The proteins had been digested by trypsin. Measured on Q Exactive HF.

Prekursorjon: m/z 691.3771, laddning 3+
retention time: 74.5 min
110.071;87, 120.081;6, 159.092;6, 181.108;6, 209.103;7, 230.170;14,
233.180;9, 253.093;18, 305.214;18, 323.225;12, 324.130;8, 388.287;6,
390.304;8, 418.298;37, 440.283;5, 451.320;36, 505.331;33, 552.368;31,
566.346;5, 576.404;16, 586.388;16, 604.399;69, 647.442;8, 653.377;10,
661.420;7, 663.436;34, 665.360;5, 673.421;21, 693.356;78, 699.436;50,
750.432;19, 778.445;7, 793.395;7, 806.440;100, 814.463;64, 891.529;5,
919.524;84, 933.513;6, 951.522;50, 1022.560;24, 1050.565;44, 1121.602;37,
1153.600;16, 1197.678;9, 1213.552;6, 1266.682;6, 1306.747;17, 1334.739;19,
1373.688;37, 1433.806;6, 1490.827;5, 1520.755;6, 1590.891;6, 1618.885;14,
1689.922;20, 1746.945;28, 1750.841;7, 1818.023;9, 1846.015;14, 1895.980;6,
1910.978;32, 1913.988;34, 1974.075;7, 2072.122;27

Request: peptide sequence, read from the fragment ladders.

Neutral mass 2071.109 Da (precursor m/z 691.3771, 3+).

y series, read from the C-terminus, beginning at water plus a proton (19.018):
y1 451.320: +432.302 = K(+304.21)
y2 552.368: +101.048 = T
y3 699.436: +147.068 = F
y4 814.463: +115.027 = D
y5 951.522: +137.059 = H
y6 1022.560: +71.038 = A
y7 1153.600: +131.040 = M
y8 1266.682: +113.082 = L/I
Delta mass, final y ion to intact peptide (MH+): 805.43 = an unassigned stretch

The b series goes from the N-terminus, and its starting value is a proton (1.007):
b? 693.356: +692.349 = an unassigned stretch
b? 806.440: +113.084 = L/I
b? 919.524: +113.084 = L/I
b? 1050.565: +131.041 = M
b? 1121.602: +71.037 = A
b? 1373.688: +252.086 = tentatively D + H, order unknown
b? 1520.755: +147.067 = F
End of the b ladder to MH+ - H2O: 533.35 = tentatively K(+304.21) + T, order unknown

These steps get as far as {692.349}LLMAHDFTK(+304.21), leaving the gaps open. L is written for L/I.

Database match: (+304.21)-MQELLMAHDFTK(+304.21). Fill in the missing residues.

692.349 = (+304.21)-MQE (calculated 692.349)
The peptide's calculated mass is 2071.109 Da.

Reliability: 99%
Fragment assignments: 110.07: imm. H, 120.08: imm. F, 181.11: internal AH-CO, 209.10: internal AH, 253.09: internal HD, 305.21: cleaved tag, 324.13: internal AHD, 451.32: y1+, 552.37: y2+, 665.36: a3+, 693.36: b3+, 699.44: y3+, 778.45: a4+, 806.44: b4+, 814.46: y4+, 891.53: a5+, 919.52: b5+, 933.51: y5-H2O+, 951.52: y5+, 1022.56: y6+, 1050.57: b6+, 1121.60: b7+, 1153.60: y7+, 1266.68: y8+, 1373.69: b9+, 1520.76: b10+, 2072.12: precursor+